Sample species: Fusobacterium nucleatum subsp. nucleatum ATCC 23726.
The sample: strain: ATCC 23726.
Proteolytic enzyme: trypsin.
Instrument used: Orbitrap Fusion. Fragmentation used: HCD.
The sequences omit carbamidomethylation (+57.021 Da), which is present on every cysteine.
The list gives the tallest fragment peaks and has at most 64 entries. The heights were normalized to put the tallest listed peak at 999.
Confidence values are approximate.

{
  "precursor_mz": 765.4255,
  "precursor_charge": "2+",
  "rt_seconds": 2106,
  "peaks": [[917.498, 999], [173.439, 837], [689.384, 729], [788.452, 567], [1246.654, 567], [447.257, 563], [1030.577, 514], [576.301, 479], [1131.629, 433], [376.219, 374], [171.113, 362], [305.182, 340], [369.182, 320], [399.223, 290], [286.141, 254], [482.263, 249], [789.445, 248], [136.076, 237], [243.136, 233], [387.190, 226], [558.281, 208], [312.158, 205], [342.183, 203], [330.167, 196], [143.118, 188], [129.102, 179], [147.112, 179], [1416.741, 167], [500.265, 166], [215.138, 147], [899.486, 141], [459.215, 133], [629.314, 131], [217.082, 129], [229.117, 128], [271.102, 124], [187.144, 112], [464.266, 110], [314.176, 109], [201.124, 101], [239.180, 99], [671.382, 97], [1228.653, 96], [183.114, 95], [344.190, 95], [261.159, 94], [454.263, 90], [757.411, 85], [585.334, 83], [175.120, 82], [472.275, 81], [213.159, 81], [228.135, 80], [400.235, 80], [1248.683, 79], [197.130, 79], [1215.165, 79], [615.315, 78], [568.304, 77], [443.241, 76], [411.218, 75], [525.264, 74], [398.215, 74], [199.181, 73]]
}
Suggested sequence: IGIDTLEVLEAAGTK
Certainty: probable, 90%
Other candidates: LGIDTLEVLEAAGTK (outside chance, 10%)
Modified residues: none
Elemental formula: C67H116N16O24
Monoisotopic mass: 1528.8348 Da
Error: +1.1 ppm
Share of listed intensity explained: 66%
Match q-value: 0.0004
Protein: Nucleotide sugar dehydrogenase (wbtE, D5RFH2)
Position in protein: 231-245
Species: Fusobacterium nucleatum
Precursor neutral mass: 1528.836 Da
Marked peaks (best match): 147.112 -> y1, 305.182 -> y3, 376.219 -> y4, 447.257 -> y5, 576.301 -> y6, 689.384 -> y7, 788.452 -> y8, 917.498 -> y9, 1030.577 -> y10, 1131.629 -> y11, 1246.654 -> y12, 171.113 -> b2, 399.223 -> b4, 129.102 -> y1-H2O, 899.486 -> y9-H2O, 1228.653 -> y12-H2O, 615.315 -> y12-NH3 2+, 482.263 -> b5-H2O, 143.118 -> a2, 187.144 -> int(TL-CO), 197.130 -> int(TL-H2O), 201.124 -> int(ID-CO), 213.159 -> int(VL), 215.138 -> int(TL), 217.082 -> int(DT), 229.117 -> int(ID), 243.136 -> int(LE), 286.141 -> int(GID), 312.158 -> int(IDT-H2O), 330.167 -> int(IDT), 387.190 -> int(GIDT)